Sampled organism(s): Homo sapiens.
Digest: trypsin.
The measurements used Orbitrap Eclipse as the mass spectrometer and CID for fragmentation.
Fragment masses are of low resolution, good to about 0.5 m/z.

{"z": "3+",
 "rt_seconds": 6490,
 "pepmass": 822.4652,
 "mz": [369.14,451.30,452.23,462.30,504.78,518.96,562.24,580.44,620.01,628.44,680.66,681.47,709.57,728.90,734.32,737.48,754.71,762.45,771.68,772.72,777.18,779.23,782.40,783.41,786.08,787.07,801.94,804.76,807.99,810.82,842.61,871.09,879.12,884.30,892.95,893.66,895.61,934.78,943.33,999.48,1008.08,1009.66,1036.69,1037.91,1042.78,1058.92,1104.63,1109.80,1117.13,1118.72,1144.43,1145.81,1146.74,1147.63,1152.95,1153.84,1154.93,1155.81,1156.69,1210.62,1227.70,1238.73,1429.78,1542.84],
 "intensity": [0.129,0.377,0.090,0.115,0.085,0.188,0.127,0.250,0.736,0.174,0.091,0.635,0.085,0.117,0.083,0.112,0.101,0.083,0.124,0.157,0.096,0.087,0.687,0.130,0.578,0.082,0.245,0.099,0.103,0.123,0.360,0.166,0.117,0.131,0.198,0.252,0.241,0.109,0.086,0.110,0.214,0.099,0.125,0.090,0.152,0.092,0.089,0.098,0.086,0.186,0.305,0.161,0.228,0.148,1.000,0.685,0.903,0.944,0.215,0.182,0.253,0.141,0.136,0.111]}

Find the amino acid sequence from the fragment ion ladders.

With m/z 822.4652 and charge 3+, the precursor has a neutral mass of 2464.374 Da.

y series, C-terminal end first, starting from the mass of water plus a proton (19.018):
y1 451.30: +432.28 = K(+304.21)
y2 580.44: +129.14 = E
y3 681.47: +101.03 = T
y4 782.40: +100.93 = T
y5 895.61: +113.21 = L/I
y6 1009.66: +114.05 = N
y? 1227.70: +218.04 = perhaps A + F, or A + M(+15.99), or M + S (order unknown)
y? 1429.78: +202.08 = perhaps A + M, or D + S, or T + T (order unknown)
y? 1542.84: +113.06 = L/I
Interval from the last y ion to the full peptide (MH+): 922.54 = perhaps K(+304.21) + W, after taking off the terminal +304.21 (order unknown)

The b ions, taken from the N-terminus, build up from a proton (1.007):
b1 737.48: +736.47 = K(+304.21) with the terminal +304.21
b3 1036.69: +299.21 = perhaps L/I + W (order unknown)
b5 1238.73: +202.04 = perhaps A + M, or D + S, or T + T (order unknown)

Across the two ladders, b 737.48 to the complement of y 1542.84: 186.07 = W

What the steps support is (tmtpro)-K(tmtpro)WL[202.04][218.04]NLTTEK(tmtpro); they leave the rest open. Any L could be I.

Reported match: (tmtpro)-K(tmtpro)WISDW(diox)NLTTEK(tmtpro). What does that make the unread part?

202.04 = SD (calculated 202.059)
218.04 = W(diox) (calculated 218.069)
Calculated mass 2464.378 Da; observed 2464.374 Da.

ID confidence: 0.90
Identified fragments: b5²⁺ at 620.01 | y4 at 782.40 | y3 at 681.47 | b7²⁺ at 786.08 | y1 at 451.30 | b8²⁺ at 842.61 | y7 at 1227.70 | y2 at 580.44 | y5 at 895.61 | b11²⁺ at 1008.08 | b9²⁺ at 892.95 | b3²⁺ at 518.96 | b5 at 1238.73 | y9 at 1429.78 | y4 isotope at 783.41 | b3 at 1036.69 | b6²⁺ at 728.90 | b2²⁺ at 462.30 | b1 at 737.48 | y10 at 1542.84 | b10-H2O²⁺ at 934.78 | y6 at 1009.66 | b7-H2O²⁺ at 777.18 | y1 isotope at 452.23 | a1 at 709.57